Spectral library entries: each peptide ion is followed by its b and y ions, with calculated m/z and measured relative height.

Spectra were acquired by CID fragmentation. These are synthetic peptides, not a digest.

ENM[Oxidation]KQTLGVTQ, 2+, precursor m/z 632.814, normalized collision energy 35
- 244.093 -- 2.0 (b2)
- 248.124 -- 100.0 (y2)
- 324.145 -- 2.0 (b5(2+))
- 347.193 -- 5.0 (y3)
- 391.128 -- 3.0 (b3)
- 404.214 -- 41.0 (y4)
- 509.255 -- 6.0 (b9(2+))
- 511.271 -- 3.0 (y9(2+))
- 517.298 -- 32.0 (y5)
- 519.223 -- 5.0 (b4)
- 559.779 -- 22.0 (b10(2+))
- 568.292 -- 15.0 (y10(2+))
- 618.346 -- 20.0 (y6)
- 647.282 -- 3.0 (b5)
- 746.404 -- 6.0 (y7)
- 748.329 -- 10.0 (b6)
- 861.413 -- 42.0 (b7)
- 874.499 -- 10.0 (y8)
- 918.435 -- 7.0 (b8)
- 1017.503 -- 75.0 (b9)
- 1021.535 -- 3.0 (y9)
- 1118.551 -- 21.0 (b10)
- 1135.578 -- 2.0 (y10)

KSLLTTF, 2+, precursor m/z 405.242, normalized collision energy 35
- 166.086 -- 54.0 (y1)
- 216.134 -- 3.0 (b2)
- 267.134 -- 33.0 (y2)
- 322.703 -- 2.0 (b6(2+))
- 329.218 -- 11.0 (b3)
- 368.182 -- 42.0 (y3)
- 442.302 -- 63.0 (b4)
- 481.266 -- 13.0 (y4)
- 543.350 -- 36.0 (b5)
- 594.350 -- 3.0 (y5)
- 644.398 -- 100.0 (b6)

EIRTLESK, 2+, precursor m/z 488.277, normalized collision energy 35
- 147.113 -- 4.0 (y1)
- 234.145 -- 53.0 (y2)
- 243.134 -- 2.0 (b2)
- 363.187 -- 2.0 (y3)
- 367.214 -- 2.0 (y6(2+))
- 371.708 -- 4.0 (b6(2+))
- 399.235 -- 5.0 (b3)
- 415.224 -- 4.0 (b7(2+))
- 423.756 -- 70.0 (y7(2+))
- 476.271 -- 3.0 (y4)
- 500.283 -- 2.0 (b4)
- 577.319 -- 3.0 (y5)
- 613.367 -- 12.0 (b5)
- 733.420 -- 3.0 (y6)
- 742.409 -- 100.0 (b6)
- 829.441 -- 14.0 (b7)
- 846.504 -- 3.0 (y7)

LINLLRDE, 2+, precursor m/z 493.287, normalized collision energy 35
- 148.060 -- 5.0 (y1)
- 227.175 -- 22.0 (b2)
- 263.087 -- 7.0 (y2)
- 323.182 -- 1.0 (y5(2+))
- 341.218 -- 24.0 (b3)
- 362.247 -- 4.0 (b6(2+))
- 380.203 -- 7.0 (y6(2+))
- 419.188 -- 29.0 (y3)
- 419.761 -- 14.0 (b7(2+))
- 436.745 -- 9.0 (y7(2+))
- 454.302 -- 24.0 (b4)
- 532.273 -- 37.0 (y4)
- 567.386 -- 13.0 (b5)
- 645.357 -- 19.0 (y5)
- 723.488 -- 16.0 (b6)
- 759.400 -- 100.0 (y6)
- 838.515 -- 13.0 (b7)
- 872.484 -- 3.0 (y7)

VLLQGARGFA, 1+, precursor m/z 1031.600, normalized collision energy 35
- 326.244 -- 3.0 (b3)
- 450.246 -- 6.0 (y4)
- 454.302 -- 10.0 (b4)
- 511.324 -- 5.0 (b5)
- 521.283 -- 5.0 (y5)
- 578.305 -- 16.0 (y6)
- 582.361 -- 40.0 (b6)
- 706.363 -- 7.0 (y7)
- 738.462 -- 100.0 (b7)
- 795.484 -- 22.0 (b8)
- 819.447 -- 14.0 (y8)
- 932.531 -- 4.0 (y9)
- 942.552 -- 87.0 (b9)

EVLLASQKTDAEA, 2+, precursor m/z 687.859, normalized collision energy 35
- 219.098 -- 4.0 (y2)
- 229.118 -- 7.0 (b2)
- 290.135 -- 3.0 (y3)
- 317.656 -- 2.0 (y6(2+))
- 342.202 -- 13.0 (b3)
- 405.162 -- 3.0 (y4)
- 425.201 -- 5.0 (y8(2+))
- 435.258 -- 2.0 (b8(2+))
- 455.286 -- 13.0 (b4)
- 460.720 -- 3.0 (y9(2+))
- 506.209 -- 6.0 (y5)
- 517.262 -- 5.0 (y10(2+))
- 526.324 -- 27.0 (b5)
- 543.295 -- 13.0 (b10(2+))
- 573.804 -- 17.0 (y11(2+))
- 578.814 -- 29.0 (b11(2+))
- 613.356 -- 28.0 (b6)
- 623.338 -- 5.0 (y12(2+))
- 634.304 -- 56.0 (y6)
- 643.335 -- 100.0 (b12(2+))
- 741.414 -- 7.0 (b7)
- 762.363 -- 9.0 (y7)
- 849.395 -- 36.0 (y8)
- 869.509 -- 7.0 (b8)
- 920.432 -- 34.0 (y9)
- 970.557 -- 9.0 (b9)
- 1033.516 -- 13.0 (y10)
- 1085.584 -- 10.0 (b10)
- 1146.600 -- 4.0 (y11)
- 1156.621 -- 24.0 (b11)

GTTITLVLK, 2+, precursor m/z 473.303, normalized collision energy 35
- 147.113 -- 8.0 (y1)
- 159.076 -- 20.0 (b2)
- 260.197 -- 32.0 (y2)
- 287.202 -- 2.0 (y5(2+))
- 359.265 -- 23.0 (y3)
- 373.208 -- 41.0 (b4)
- 394.268 -- 90.0 (y7(2+))
- 444.792 -- 41.0 (y8(2+))
- 573.397 -- 97.0 (y5)
- 587.340 -- 17.0 (b6)
- 686.481 -- 61.0 (y6)
- 787.529 -- 100.0 (y7)
- 799.492 -- 23.0 (b8)

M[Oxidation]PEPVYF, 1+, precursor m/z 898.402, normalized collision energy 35
- 329.150 -- 21.0 (y2)
- 374.138 -- 28.0 (b3)
- 428.218 -- 2.0 (y3)
- 471.191 -- 12.0 (b4)
- 525.271 -- 98.0 (y4)
- 570.259 -- 77.0 (b5)
- 654.313 -- 20.0 (y5)
- 733.323 -- 100.0 (b6)
- 751.366 -- 6.0 (y6)

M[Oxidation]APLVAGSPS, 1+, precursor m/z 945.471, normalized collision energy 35
- 429.217 -- 2.0 (b4)
- 517.262 -- 3.0 (y6)
- 528.285 -- 13.0 (b5)
- 599.322 -- 15.0 (b6)
- 656.344 -- 14.0 (b7)
- 727.398 -- 30.0 (y8)
- 743.376 -- 100.0 (b8)
- 798.436 -- 4.0 (y9)
- 840.428 -- 57.0 (b9)

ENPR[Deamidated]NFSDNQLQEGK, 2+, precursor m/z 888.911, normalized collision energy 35
- 333.177 -- 3.0 (y3)
- 461.235 -- 5.0 (y4)
- 574.320 -- 6.0 (y5)
- 612.274 -- 1.0 (b5)
- 702.378 -- 2.0 (y6)
- 718.842 -- 1.0 (y12(2+))
- 759.342 -- 22.0 (b6)
- 767.368 -- 100.0 (y13(2+))
- 816.421 -- 6.0 (y7)
- 931.448 -- 6.0 (y8)
- 961.401 -- 1.0 (b8)
- 1018.480 -- 22.0 (y9)
- 1165.548 -- 13.0 (y10)
- 1203.503 -- 1.0 (b10)
- 1279.591 -- 17.0 (y11)
- 1316.587 -- 2.0 (b11)
- 1444.645 -- 2.0 (b12)
- 1573.688 -- 2.0 (b13)

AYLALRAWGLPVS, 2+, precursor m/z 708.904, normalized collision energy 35
- 302.171 -- 40.0 (y3)
- 348.192 -- 1.0 (b3)
- 415.255 -- 7.0 (y4)
- 419.229 -- 1.0 (b4)
- 472.277 -- 11.0 (y5)
- 473.269 -- 3.0 (b8(2+))
- 532.313 -- 2.0 (b5)
- 558.322 -- 5.0 (b10(2+))
- 591.853 -- 3.0 (y11(2+))
- 606.848 -- 13.0 (b11(2+))
- 656.382 -- 29.0 (b12(2+))
- 658.356 -- 10.0 (y6)
- 673.385 -- 5.0 (y12(2+))
- 688.414 -- 7.0 (b6)
- 729.393 -- 3.0 (y7)
- 759.451 -- 12.0 (b7)
- 885.494 -- 5.0 (y8)
- 945.531 -- 38.0 (b8)
- 998.578 -- 3.0 (y9)
- 1002.552 -- 11.0 (b9)
- 1069.615 -- 3.0 (y10)
- 1115.636 -- 100.0 (b10)

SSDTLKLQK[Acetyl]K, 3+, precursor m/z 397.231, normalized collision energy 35
- 147.113 -- 6.0 (y1)
- 175.071 -- 9.0 (b2)
- 279.684 -- 1.0 (y4(2+))
- 290.098 -- 1.0 (b3)
- 343.732 -- 2.0 (y5(2+))
- 391.146 -- 58.0 (b4)
- 450.797 -- 16.0 (y7(2+))
- 508.311 -- 100.0 (y8(2+))
- 551.827 -- 16.0 (y9(2+))
- 558.361 -- 2.0 (y4)

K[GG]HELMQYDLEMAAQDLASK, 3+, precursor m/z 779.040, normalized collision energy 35
- 234.145 -- 5.0 (y2)
- 305.182 -- 12.0 (y3)
- 311.669 -- 3.0 (b4(2+))
- 331.179 -- 1.0 (y6(2+))
- 377.189 -- 1.0 (b5(2+))
- 380.204 -- 1.0 (b2)
- 402.217 -- 2.0 (y8(2+))
- 418.266 -- 5.0 (y4)
- 441.219 -- 3.0 (b6(2+))
- 467.737 -- 4.0 (y9(2+))
- 509.247 -- 2.0 (b3)
- 522.750 -- 5.0 (b7(2+))
- 532.258 -- 2.0 (y10(2+))
- 533.293 -- 19.0 (y5)
- 580.264 -- 10.0 (b8(2+))
- 588.800 -- 4.0 (y11(2+))
- 622.331 -- 5.0 (b4)
- 636.806 -- 32.0 (b9(2+))
- 646.314 -- 4.0 (y12(2+))
- 661.352 -- 30.0 (y6)
- 701.327 -- 52.0 (b10(2+))
- 727.845 -- 6.0 (y13(2+))
- 732.389 -- 54.0 (y7)
- 753.371 -- 10.0 (b5)
- 766.847 -- 35.0 (b11(2+))
- 791.875 -- 2.0 (y14(2+))
- 802.366 -- 100.0 (b12(2+))
- 803.426 -- 56.0 (y8)
- 837.884 -- 67.0 (b13(2+))
- 857.395 -- 3.0 (y15(2+))
- 881.430 -- 8.0 (b6)
- 901.914 -- 38.0 (b14(2+))
- 913.937 -- 6.0 (y16(2+))
- 934.466 -- 35.0 (y9)
- 959.427 -- 19.0 (b15(2+))
- 978.458 -- 1.0 (y17(2+))
- 1015.969 -- 29.0 (b16(2+))
- 1044.493 -- 3.0 (b7)
- 1046.988 -- 6.0 (y18(2+))
- 1051.488 -- 77.0 (b17(2+))
- 1063.509 -- 17.0 (y10)
- 1095.004 -- 22.0 (b18(2+))
- 1159.520 -- 4.0 (b8)
- 1176.593 -- 3.0 (y11)
- 1272.604 -- 2.0 (b9)
- 1291.620 -- 2.0 (y12)
- 1401.647 -- 2.0 (b10)